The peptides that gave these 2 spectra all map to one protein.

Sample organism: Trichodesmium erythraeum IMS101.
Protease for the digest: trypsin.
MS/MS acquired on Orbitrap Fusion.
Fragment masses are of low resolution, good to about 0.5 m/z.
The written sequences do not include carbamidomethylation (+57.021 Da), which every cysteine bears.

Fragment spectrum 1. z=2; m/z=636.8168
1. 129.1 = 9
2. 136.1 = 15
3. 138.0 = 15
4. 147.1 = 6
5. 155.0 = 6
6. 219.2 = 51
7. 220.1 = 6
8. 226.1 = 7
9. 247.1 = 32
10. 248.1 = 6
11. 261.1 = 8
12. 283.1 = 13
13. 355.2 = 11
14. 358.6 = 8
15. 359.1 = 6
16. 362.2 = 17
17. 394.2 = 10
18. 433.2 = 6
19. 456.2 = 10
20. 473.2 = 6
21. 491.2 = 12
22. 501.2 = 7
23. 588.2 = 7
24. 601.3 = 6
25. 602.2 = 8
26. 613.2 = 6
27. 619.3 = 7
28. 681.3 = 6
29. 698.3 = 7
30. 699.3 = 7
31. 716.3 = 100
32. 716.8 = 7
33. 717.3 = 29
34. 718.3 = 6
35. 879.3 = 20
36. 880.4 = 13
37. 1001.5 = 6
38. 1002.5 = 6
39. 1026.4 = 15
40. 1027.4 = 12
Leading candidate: FVFYPQETGGK
Conf.: 0.99
Annotated peaks: 147.1 y1, 261.1 y3, 362.2 y4, 491.2 y5, 619.3 y6, 716.3 y7, 358.6 y7++, 879.3 y8, 1026.4 y9, 247.1 b2, 394.2 b3, 129.1 y1-H2O, 473.2 y5-H2O, 601.3 y6-H2O, 602.2 y6-NH3, 698.3 y7-H2O, 219.2 a2, 136.1 immonium Y, 880.4 y8 13C

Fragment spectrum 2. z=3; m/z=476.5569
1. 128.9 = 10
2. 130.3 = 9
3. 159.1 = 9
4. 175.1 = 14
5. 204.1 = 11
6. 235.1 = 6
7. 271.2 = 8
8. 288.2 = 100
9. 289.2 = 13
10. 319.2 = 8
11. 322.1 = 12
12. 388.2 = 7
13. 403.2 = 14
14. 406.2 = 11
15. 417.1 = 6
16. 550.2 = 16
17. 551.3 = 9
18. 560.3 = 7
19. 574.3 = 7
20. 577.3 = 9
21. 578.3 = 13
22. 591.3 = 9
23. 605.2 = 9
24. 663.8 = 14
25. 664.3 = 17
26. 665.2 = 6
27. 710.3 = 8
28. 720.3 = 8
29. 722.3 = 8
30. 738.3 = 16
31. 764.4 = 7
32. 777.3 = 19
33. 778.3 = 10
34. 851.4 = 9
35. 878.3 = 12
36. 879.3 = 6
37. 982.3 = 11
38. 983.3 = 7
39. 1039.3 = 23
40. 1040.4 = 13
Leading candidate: TGFRDEGDFDLR
Conf.: 0.99
Annotated peaks: 175.1 y1, 288.2 y2, 403.2 y3, 550.2 y4, 722.3 y6, 851.4 y7, 664.3 y11++, 159.1 b2, 577.3 b5, 878.3 b8, 271.2 y2-NH3, 417.1 y7-H2O++, 560.3 b5-NH3, 879.3 b8 13C

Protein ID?
Uncharacterized protein (Tery_4120, Q10X96).